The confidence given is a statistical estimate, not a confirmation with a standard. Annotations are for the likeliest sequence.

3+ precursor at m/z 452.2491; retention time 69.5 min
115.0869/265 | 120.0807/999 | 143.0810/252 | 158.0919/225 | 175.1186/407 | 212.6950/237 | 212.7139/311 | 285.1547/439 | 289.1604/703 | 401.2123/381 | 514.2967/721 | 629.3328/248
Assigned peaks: 175.12 = y1; 401.21 = y3; 514.30 = y4; 143.08 = b2; 285.15 = b4; 158.09 = y1-NH3; 115.09 = a2
Likeliest peptide: AAAAITNLDLPER (secure, 99%)
Mods: none
Precursor error: +0.2 ppm
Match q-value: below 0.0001
Neutral mass: 1353.725 Da
Residues whose order the peaks leave open: I5-D9, P11-E12

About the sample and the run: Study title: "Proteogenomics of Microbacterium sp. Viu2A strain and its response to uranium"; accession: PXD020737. Organism of origin: Microbacterium sp. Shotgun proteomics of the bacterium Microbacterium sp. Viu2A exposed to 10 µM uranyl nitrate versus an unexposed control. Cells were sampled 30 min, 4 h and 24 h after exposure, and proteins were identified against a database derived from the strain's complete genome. Proteins separated briefly by SDS-PAGE, excised as polyacrylamide bands, trypsin-digested; peptides analysed by nanoLC-MS/MS on a Q Exactive HF with a 180-min gradient. Experimental condition: strain: Viu2A. The digestion used trypsin. Analysis was carried out on Q Exactive HF.